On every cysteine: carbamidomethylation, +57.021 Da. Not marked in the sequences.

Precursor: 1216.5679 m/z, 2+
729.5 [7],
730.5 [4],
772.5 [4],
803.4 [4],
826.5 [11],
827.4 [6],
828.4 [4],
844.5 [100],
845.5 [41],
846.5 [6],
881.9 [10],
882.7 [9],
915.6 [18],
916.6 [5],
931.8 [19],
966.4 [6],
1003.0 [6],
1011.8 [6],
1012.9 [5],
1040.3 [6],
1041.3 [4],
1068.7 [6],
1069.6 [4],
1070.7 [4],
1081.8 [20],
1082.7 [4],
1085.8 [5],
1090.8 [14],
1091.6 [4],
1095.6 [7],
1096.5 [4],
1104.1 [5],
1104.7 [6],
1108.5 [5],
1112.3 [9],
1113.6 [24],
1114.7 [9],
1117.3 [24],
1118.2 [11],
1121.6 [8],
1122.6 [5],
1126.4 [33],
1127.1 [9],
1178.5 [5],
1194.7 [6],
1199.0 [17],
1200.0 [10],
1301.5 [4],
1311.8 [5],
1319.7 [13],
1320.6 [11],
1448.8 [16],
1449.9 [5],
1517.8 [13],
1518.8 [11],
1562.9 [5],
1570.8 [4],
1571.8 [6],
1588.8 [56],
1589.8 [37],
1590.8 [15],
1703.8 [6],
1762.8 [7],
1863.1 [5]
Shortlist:
#1 RPAASFVDAPTPTHNAEVCGTAY [0.99]
Chemical formula: C105H158N30O35S
Theoretical neutral mass: 2431.1227 Da
Bond coverage: 11 of 22
Protein's organism: Trypanosoma brucei
Neutral mass: 2431.121 Da
Order not shown by the fragments: R1-V7, P10-T11, P12-T13, A16-E17, C19-T21
Assignments:
- b(7)+, 729.5
- b(7)+ 13C, 730.5
- b(8)-H2O+, 826.5
- b(8)+, 844.5
- b(8)+ 13C, 845.5
- b(9)+, 915.6
- b(9)+ 13C, 916.6
- b(18)++, 931.8
- b(21)++, 1090.8
- b(11)-H2O+, 1095.6
- b(11)-H2O+ 13C, 1096.5
- b(11)+, 1113.6
- b(11)+ 13C, 1114.7
- y(10)+, 1121.6
- y(10)+ 13C, 1122.6
- b(22)++, 1126.4
- y(12)-H2O+, 1301.5
- b(13)+, 1311.8
- y(12)+, 1319.7
- y(12)+ 13C, 1320.6
- b(14)+, 1448.8
- b(14)+ 13C, 1449.9
- y(14)+, 1517.8
- y(14)+ 13C, 1518.8
- b(15)+, 1562.9
- y(15)-H2O+, 1570.8
- y(15)-NH3+, 1571.8
- y(15)+, 1588.8
- y(15)+ 13C, 1589.8
- y(16)+, 1703.8
- b(17)+, 1762.8

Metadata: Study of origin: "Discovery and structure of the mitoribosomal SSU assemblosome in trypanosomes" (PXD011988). Origin (species): Trypanosoma brucei brucei TREU927. enzyme=trypsin. Mass spectrometer used: LTQ Orbitrap Elite. The fragment scans are low resolution (about ±0.5 m/z).